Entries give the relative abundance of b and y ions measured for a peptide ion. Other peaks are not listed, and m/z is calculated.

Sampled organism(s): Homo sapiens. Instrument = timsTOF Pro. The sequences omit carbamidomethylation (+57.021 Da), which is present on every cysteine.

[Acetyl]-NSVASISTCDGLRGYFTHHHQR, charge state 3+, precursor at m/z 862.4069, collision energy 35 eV
[343.161,970] b3
[414.198,999] b4
[714.354,671] y5
[936.433,678] b17++
[942.937,700] y15++
[1042.995,175] y17++
[1086.511,685] y18++
[1122.030,525] y19++

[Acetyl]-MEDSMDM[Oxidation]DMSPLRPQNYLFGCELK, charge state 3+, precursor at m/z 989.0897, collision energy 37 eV
[260.197,426] y2
[389.239,453] y3
[418.128,140] b3
[505.160,826] b4
[549.270,519] y4
[606.292,659] y5
[636.200,446] b5
[684.834,533] y11++
[751.227,293] b6
[753.360,373] y6
[762.885,480] y12++
[799.304,579] b13++
[819.427,526] y13++
[866.444,633] y7
[867.953,913] y14++
[911.469,613] y15++
[1029.507,440] y8
[1034.503,999] y17++
[1050.412,539] b17++
[1108.021,493] y18++
[1143.550,559] y9
[1165.534,360] y19++
[1231.055,473] y20++
[1231.362,60] b10
[1271.609,326] y10
[1274.571,473] y21++
[1332.084,386] y22++
[1368.662,360] y11
[1396.605,513] y23++

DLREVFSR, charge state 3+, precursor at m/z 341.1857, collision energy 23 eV
[262.151,660] y2
[385.219,523] b3
[397.219,565] y6++
[409.219,315] y3
[453.761,999] y7++
[508.288,928] y4
[514.262,369] b4
[613.330,595] b5
[637.330,488] y5
[793.432,54] y6

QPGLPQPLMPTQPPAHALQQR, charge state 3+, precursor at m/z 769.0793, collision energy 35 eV
[226.119,572] b2
[283.140,531] b3
[396.224,462] b4
[431.236,508] y3
[460.757,133] y8++
[493.277,427] b5
[509.283,699] y9++
[544.320,219] y4
[615.357,999] y5
[621.336,502] b6
[623.836,462] y11++
[672.363,681] y12++
[737.883,554] y13++
[752.416,427] y6
[794.425,294] y14++
[823.453,167] y7
[831.472,237] b8
[842.951,497] y15++
[906.981,347] y16++
[920.506,433] y8
[955.507,508] y17++
[962.513,578] b9
[1002.030,479] b19++
[1017.559,323] y9
[1040.560,681] y19++
[1145.617,329] y10
[1246.665,329] y11
[1288.672,127] b12
[1343.718,323] y12
[1474.758,248] y13

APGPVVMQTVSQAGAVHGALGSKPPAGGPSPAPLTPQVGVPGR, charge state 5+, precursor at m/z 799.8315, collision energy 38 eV
[226.119,323] b3
[323.171,319] b4
[329.193,357] y3
[356.709,48] y7++
[405.235,999] y8++
[422.240,495] b5
[428.262,485] y4
[455.759,314] y9++
[485.283,951] y5
[521.308,342] b6
[584.352,875] y6
[652.349,338] b7
[712.410,409] y7
[809.463,614] y8
[844.433,323] b18++
[879.951,652] b19++
[881.455,43] b9
[910.510,247] y9
[936.493,309] b20++
[965.004,290] b21++
[980.523,166] b10
[1023.595,333] y10
[1354.203,247] b30++
[1394.710,271] b15

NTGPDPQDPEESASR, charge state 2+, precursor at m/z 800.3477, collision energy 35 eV
[485.199,999] b5
[549.263,799] y5
[678.305,729] y6
[710.310,509] b7
[775.358,999] y7
[825.337,659] b8
[890.385,500] y8
[1115.496,709] y10
[1384.598,639] y13

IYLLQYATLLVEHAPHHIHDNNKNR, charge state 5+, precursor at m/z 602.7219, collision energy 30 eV
[277.155,842] b2
[390.239,527] b3
[417.257,537] y3
[449.218,518] y7++
[505.760,999] y8++
[531.300,657] y4
[574.289,694] y9++
[631.381,333] b5
[642.819,805] y10++
[645.343,240] y5
[691.345,759] y11++
[726.864,472] y12++
[760.370,176] y6
[794.445,389] b6
[795.393,731] y13++
[859.915,564] y14++
[865.482,176] b7
[897.429,805] y7
[909.449,583] y15++
[966.529,472] b8
[1010.513,176] y8
[1073.057,712] y18++
[1381.683,314] y11

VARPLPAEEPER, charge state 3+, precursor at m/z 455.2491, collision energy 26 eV
[304.162,229] y2
[327.214,368] b3
[401.214,486] y3
[414.198,618] y7++
[424.267,430] b4
[530.257,298] y4
[537.351,631] b5
[597.317,389] y10++
[659.299,291] y5
[705.441,493] b7
[730.337,999] y6
[827.389,597] y7
[834.483,430] b8